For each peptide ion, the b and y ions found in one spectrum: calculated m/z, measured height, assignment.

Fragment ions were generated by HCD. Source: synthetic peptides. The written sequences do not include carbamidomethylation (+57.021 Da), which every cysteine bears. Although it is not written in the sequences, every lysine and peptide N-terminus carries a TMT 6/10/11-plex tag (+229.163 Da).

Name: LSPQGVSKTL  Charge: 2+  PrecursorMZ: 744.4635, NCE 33
(343.254,790) = b(1), (430.286,1000) = b(2), (481.298,10) = y(7)(2+), (529.824,130) = y(8)(2+), (573.340,90) = y(9)(2+)
(590.407,70) = y(3), (628.392,320) = b(8)(2+), (655.398,100) = b(4), (677.440,240) = y(4), (678.916,290) = b(9)(2+)
(712.419,60) = b(5), (776.508,50) = y(5), (811.488,100) = b(6), (833.529,150) = y(6), (898.520,20) = b(7)
(961.588,30) = y(7), (1058.641,410) = y(8), (1145.673,290) = y(9)

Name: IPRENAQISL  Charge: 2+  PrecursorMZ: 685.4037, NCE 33
(132.102,60) = y(1), (219.134,350) = y(2), (332.218,60) = y(3), (343.254,650) = b(1), (420.250,90) = b(5)(2+)
(455.769,100) = b(6)(2+), (460.277,10) = y(4), (519.798,1000) = b(7)(2+), (576.340,800) = b(8)(2+), (596.408,10) = b(3)
(619.856,610) = b(9)(2+), (725.451,10) = b(4), (839.494,10) = b(5), (910.531,20) = b(6), (1027.553,310) = y(9)
(1038.589,110) = b(7), (1151.673,40) = b(8)

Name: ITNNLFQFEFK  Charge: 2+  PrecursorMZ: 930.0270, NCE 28
(343.254,1000) = b(1), (376.276,500) = y(1), (523.344,1000) = y(2), (785.472,500) = b(5), (799.455,500) = y(4)
(1074.582,500) = y(6)

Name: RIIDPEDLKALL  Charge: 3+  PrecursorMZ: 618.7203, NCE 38
(193.639,10) = b(1)(2+), (245.186,20) = y(2), (306.723,20) = b(3)(2+), (364.237,1000) = b(4)(2+), (386.271,20) = b(1)
(412.763,10) = b(5)(2+), (477.285,30) = b(6)(2+), (534.798,100) = b(7)(2+), (591.340,10) = b(8)(2+), (673.481,40) = y(4)
(727.466,60) = b(4), (769.969,30) = b(9)(2+), (786.565,50) = y(5), (805.488,30) = b(10)(2+), (901.592,20) = y(6)
(1068.589,20) = b(7), (1127.687,140) = y(8)

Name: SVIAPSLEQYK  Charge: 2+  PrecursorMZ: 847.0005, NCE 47
(317.202,1000) = b(1), (376.276,180) = y(1), (416.271,770) = b(2), (529.355,300) = b(3), (539.339,90) = y(2)
(600.392,120) = b(4), (667.398,30) = y(3), (784.477,20) = b(6), (796.440,10) = y(4), (1093.609,10) = y(7)

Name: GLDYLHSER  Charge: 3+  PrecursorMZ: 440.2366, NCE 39
(175.119,200) = y(1), (264.630,150) = y(4)(2+), (287.192,70) = b(1), (304.162,40) = y(2), (391.194,320) = y(3)
(400.276,110) = b(2), (515.303,1000) = b(3), (528.253,310) = y(4), (641.337,50) = y(5), (678.366,170) = b(4)
(791.450,20) = b(5), (804.400,10) = y(6)

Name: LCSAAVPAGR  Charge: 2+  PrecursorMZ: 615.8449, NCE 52
(175.119,920) = y(1), (232.140,160) = y(2), (303.178,70) = y(3), (343.254,470) = b(1), (400.230,680) = y(4)
(499.299,150) = y(5), (503.285,390) = b(2), (570.336,100) = y(6), (590.317,810) = b(3), (641.373,80) = y(7)
(661.354,1000) = b(4), (728.405,60) = y(8), (732.391,550) = b(5), (831.460,40) = b(6), (888.436,80) = y(9)

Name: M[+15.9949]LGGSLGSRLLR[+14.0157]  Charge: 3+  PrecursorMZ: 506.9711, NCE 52
(189.135,1000) = y(1), (286.206,90) = y(4)(2+), (302.219,150) = y(2), (329.722,30) = y(5)(2+), (358.232,50) = y(6)(2+)
(377.206,110) = b(1), (414.774,100) = y(7)(2+), (415.303,200) = y(3), (458.290,30) = y(8)(2+), (486.801,50) = y(9)(2+)
(490.290,10) = b(2), (515.312,130) = y(10)(2+), (547.311,10) = b(3), (571.854,50) = y(11)(2+), (604.333,30) = b(4)
(609.347,70) = b(10)(2+), (658.436,20) = y(5), (715.457,10) = y(6), (972.595,20) = y(9)

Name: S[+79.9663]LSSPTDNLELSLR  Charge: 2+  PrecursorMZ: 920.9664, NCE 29
(175.119,580) = y(1), (288.203,100) = y(2), (375.235,180) = y(3), (397.169,580) = b(1), (488.319,350) = y(4)
(510.253,110) = b(2), (597.285,90) = b(3), (617.362,120) = y(5), (684.317,140) = b(4), (844.489,1000) = y(7)
(959.516,100) = y(8), (997.444,340) = b(7), (1157.616,770) = y(10), (1224.571,110) = b(9), (1331.680,360) = y(12)
(1353.614,100) = b(10), (1444.764,280) = y(13)

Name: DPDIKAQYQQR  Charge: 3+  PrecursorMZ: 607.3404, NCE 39
(175.119,320) = y(1), (303.178,50) = y(2), (345.197,1000) = b(1), (431.236,40) = y(3), (442.250,20) = b(2)
(514.313,220) = b(5)(2+), (549.832,150) = b(6)(2+), (557.277,410) = b(3), (575.830,50) = y(7)(2+), (594.299,40) = y(4)
(613.861,270) = b(7)(2+), (632.372,530) = y(8)(2+), (670.361,20) = b(4), (689.886,20) = y(9)(2+), (695.393,80) = b(8)(2+)
(722.358,30) = y(5), (738.412,580) = y(10)(2+), (759.422,60) = b(9)(2+), (793.395,60) = y(6), (823.451,70) = b(10)(2+)